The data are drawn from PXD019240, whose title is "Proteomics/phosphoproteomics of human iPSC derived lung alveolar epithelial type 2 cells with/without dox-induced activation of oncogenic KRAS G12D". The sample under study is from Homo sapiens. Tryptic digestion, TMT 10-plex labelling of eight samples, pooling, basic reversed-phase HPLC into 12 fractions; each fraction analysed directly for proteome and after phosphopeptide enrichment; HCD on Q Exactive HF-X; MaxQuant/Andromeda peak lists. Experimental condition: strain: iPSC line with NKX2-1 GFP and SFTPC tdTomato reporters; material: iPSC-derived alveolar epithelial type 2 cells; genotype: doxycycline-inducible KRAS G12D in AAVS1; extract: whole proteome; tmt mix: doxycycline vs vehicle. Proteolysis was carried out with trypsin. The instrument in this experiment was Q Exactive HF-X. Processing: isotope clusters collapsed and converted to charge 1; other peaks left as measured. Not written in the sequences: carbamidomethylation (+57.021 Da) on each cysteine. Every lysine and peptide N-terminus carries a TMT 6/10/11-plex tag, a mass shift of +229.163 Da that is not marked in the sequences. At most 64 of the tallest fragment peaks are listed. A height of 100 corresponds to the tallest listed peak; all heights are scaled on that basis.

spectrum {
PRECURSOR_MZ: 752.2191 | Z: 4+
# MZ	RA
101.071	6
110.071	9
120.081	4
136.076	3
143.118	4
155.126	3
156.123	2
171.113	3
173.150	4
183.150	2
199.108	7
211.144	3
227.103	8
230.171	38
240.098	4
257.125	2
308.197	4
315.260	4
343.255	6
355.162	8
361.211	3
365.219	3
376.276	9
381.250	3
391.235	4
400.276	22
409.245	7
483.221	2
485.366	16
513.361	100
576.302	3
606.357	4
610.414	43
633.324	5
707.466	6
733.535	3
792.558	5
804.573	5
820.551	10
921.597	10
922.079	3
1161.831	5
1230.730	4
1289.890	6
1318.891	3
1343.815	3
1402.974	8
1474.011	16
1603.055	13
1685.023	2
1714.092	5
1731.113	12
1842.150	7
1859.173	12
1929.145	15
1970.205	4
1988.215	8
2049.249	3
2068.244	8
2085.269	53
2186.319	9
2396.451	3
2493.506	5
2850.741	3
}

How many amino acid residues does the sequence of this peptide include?
It has 19 residues.

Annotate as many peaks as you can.
376.28  y1 +K
733.54  y2 +K
804.57  y3 +A
1161.83  y4 +K
1289.89  y5 +Q
1402.97  y6 +L
1474.01  y7 +A
1603.06  y8 +E
1731.11  y9 +Q
1859.17  y10 +Q
1988.22  y11 +E
2085.27  y12 +P
2186.32  y13 +T
2396.45  y15 +PL
2493.51  y16 +P
343.26  b1 +L
400.28  b2 +G
513.36  b3 +L
610.41  b4 +P
707.47  b5 +P
820.55  b6 +L
921.60  b7 +T
1714.09  y9-NH3
1842.15  y10-NH3
1970.21  y11-H2O
2068.24  y12-NH3
315.26  a1
485.37  a3
792.56  a6
143.12  internal GL-CO
171.11  internal GL
183.15  internal LP-CO
199.11  internal TP
211.14  internal LP
227.10  internal PE
257.13  internal QQ
308.20  internal LPP
355.16  internal PEQ
365.22  internal GLPP
409.25  internal PPLT
483.22  internal PEQQ
101.07  Q immonium
230.17  cleaved tag

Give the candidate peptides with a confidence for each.
1. LGLPPLTPEQQEALQKAKK 99%

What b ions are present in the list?
b1, b2, b3, b4, b5, b6 and b7.

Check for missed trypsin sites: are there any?
2 missed: after K16 and K18.

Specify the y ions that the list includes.
y1, y2, y3, y4, y5, y6, y7, y8, y9, y10, y11, y12, y13, y15 and y16.